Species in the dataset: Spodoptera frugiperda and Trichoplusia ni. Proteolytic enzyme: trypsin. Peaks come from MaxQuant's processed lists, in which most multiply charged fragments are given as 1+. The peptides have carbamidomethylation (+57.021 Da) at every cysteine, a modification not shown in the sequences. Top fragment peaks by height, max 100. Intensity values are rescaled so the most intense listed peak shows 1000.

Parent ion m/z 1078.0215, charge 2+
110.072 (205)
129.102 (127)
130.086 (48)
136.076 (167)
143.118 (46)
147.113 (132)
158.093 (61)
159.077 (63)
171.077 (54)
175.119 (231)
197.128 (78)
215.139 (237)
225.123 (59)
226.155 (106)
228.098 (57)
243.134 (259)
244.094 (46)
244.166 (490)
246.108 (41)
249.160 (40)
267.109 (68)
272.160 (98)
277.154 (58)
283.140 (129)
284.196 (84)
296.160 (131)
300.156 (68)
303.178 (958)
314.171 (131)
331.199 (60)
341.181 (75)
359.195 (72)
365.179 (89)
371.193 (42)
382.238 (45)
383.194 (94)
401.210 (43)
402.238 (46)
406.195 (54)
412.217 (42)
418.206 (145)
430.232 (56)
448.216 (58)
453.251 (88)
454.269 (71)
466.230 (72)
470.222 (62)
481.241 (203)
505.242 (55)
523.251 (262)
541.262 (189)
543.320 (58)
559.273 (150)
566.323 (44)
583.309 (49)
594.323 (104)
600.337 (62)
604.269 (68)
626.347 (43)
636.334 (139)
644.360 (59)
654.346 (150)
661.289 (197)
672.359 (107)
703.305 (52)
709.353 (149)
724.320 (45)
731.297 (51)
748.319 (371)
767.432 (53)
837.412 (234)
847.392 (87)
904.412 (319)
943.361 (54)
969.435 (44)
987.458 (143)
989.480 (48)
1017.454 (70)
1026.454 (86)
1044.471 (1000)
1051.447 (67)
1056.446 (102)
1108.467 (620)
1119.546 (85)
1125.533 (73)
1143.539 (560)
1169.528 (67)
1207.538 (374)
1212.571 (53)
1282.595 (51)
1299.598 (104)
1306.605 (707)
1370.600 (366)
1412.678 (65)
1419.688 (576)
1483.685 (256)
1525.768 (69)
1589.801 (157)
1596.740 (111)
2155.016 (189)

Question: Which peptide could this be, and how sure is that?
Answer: ELASTGILYVGM[+15.9949]GVSGGEDGAR
Conf.: 99%

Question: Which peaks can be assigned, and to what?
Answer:
| m/z | ion |
|---|---|
| 136.076 | Y immonium |
| 158.093 | y1-NH3 |
| 159.077 | internal AS |
| 175.119 | y1 |
| 215.139 | a2 |
| 225.123 | b2-H2O |
| 228.098 | internal STG-H2O |
| 243.134 | b2 |
| 244.094 | internal GGE |
| 246.108 | internal STG |
| 249.160 | internal LY-CO |
| 272.160 | internal LAS |
| 277.154 | internal LY |
| 284.196 | internal GIL |
| 296.160 | b3-H2O |
| 303.178 | y3 |
| 314.171 | b3 |
| 359.195 | internal STGI |
| 383.194 | b4-H2O |
| 418.206 | y4 |
| 541.262 | b6-H2O |
| 559.273 | b6 |
| 604.269 | y6 |
| 644.360 | a7 |
| 654.346 | b7-H2O |
| 661.289 | y7 |
| 672.359 | b7 |
| 731.297 | y8-NH3 |
| 748.319 | y8 |
| 767.432 | b8-H2O |
| 847.392 | y9 |
| 904.412 | y10 |
| 1044.471 | y12-CH4SO |
| 1051.447 | y11 |
| 1108.467 | y12 |
| 1143.539 | y13-CH4SO |
| 1207.538 | y13 |
| 1306.605 | y14-CH4SO |
| 1370.600 | y14 |
| 1419.688 | y15-CH4SO |
| 1483.685 | y15 |
| 1589.801 | y17-CH4SO |